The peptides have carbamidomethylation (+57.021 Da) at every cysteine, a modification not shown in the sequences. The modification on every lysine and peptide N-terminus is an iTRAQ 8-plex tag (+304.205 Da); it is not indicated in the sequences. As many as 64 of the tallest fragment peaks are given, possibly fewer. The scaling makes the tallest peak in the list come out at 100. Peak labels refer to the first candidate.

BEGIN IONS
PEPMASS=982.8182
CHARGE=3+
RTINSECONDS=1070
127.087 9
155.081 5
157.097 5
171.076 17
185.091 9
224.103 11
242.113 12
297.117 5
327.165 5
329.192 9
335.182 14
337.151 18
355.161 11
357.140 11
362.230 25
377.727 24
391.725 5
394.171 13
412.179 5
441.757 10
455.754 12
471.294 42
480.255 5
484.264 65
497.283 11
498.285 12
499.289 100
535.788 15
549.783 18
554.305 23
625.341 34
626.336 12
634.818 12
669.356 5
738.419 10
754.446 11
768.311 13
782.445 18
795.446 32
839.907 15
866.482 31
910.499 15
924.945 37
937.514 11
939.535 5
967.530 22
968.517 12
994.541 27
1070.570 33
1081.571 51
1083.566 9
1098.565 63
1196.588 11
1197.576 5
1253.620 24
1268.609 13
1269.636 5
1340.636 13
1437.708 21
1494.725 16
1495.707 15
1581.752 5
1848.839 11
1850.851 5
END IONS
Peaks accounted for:
499.289 → b2
484.264 → b7 2+
1098.565 → b8
1081.571 → y13
471.294 → a2
924.945 → y22 2+
625.341 → y7
1070.570 → a8
795.446 → y9
866.482 → y10
994.541 → y12
362.230 → b1
1253.620 → y15
554.305 → y6
967.530 → b7
1437.708 → y17
549.783 → b8 2+
782.445 → b5
171.076 → int P[+15.9949]G
1494.725 → y18
910.499 → b6
839.907 → y20 2+
335.182 → b4 2+
1340.636 → y16
634.818 → b10 2+
242.113 → int GPS
455.754 → b6 2+
355.161 → int P[+15.9949]GPS
754.446 → a5
937.514 → y11
497.283 → y5
357.140 → int PSGD
224.103 → int GPS-H2O
1848.839 → b17-NH3
1196.588 → y14
738.419 → y8
127.087 → int GP-CO
329.192 → y3
185.091 → int PS
412.179 → int P[+15.9949]GPSG
1581.752 → y19
669.356 → b4
157.097 → int PS-CO
480.255 → y5-NH3
391.725 → b5 2+
155.081 → int GP
Top candidate: GHP[+15.9949]GLQGMP[+15.9949]GPSGPSGDSGAAGIAGPAGPR (prob. 0.75)
Precursor neutral mass: 2945.433 Da

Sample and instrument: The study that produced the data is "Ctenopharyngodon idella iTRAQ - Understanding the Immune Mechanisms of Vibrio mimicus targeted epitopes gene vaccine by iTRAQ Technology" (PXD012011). organism=Ctenopharyngodon idella. Protein extraction, trypsin digestion, iTRAQ 8-plex labelling (119, 121), strong cation exchange fractionation into 12 fractions, C18 desalting, nano-LC-MS/MS. Enzymatic digestion was performed using trypsin. Instrument of acquisition: Q Exactive.